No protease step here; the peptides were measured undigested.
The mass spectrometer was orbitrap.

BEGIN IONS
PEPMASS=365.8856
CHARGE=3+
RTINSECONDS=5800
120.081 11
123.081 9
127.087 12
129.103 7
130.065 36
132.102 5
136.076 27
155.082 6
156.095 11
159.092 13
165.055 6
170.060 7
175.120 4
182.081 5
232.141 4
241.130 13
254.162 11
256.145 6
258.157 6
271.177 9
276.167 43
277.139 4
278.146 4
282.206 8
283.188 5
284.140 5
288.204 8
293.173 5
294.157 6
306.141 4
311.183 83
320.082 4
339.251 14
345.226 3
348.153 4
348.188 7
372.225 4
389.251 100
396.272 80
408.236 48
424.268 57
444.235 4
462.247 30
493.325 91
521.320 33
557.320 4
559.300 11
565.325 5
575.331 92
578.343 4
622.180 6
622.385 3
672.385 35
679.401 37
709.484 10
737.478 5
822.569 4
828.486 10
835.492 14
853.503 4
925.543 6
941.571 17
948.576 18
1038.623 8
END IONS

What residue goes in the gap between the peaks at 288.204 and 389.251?
The spacing of 101.047 matches threonine (T), whose residue mass is 101.048.

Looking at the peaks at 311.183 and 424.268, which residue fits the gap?
Observed 113.085, residue mass 113.084, matched to leucine or isoleucine (L/I).

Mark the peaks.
[(132.102, "y1 +L"), (288.204, "y2 +R"), (389.251, "y3 +T"), (575.331, "y4 +W"), (672.385, "y5 +P"), (941.571, "y7 +RL"), (1038.623, "y8 +P"), (155.082, "b2 +GP"), (311.183, "b3 +R"), (156.095, "b3++"), (424.268, "b4 +L"), (521.320, "b5 +P"), (271.177, "y2-NH3"), (372.225, "y3-NH3"), (557.320, "y4-H2O"), (293.173, "b3-H2O"), (294.157, "b3-NH3"), (127.087, "a2"), (283.188, "a3"), (396.272, "a4"), (493.325, "a5"), (254.162, "int. PR"), (256.145, "int. PW-CO"), (258.157, "int. TR"), (284.140, "int. PW"), (444.235, "int. WTR"), (159.092, "W immonium")]

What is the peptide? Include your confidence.
GPRLPWTRL (almost certain, 99%)

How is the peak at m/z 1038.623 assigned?
Ion: y8. m/z: 1038.623. Corresponds to the last 8 residues (PRLPWTRL), charge 1+.

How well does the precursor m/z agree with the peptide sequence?
m/z (calc) = 365.8856; error = +0.1 ppm.

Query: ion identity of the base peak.
The ion y3 accounts for m/z 389.251: the last 3 residues (TRL), charge 1+.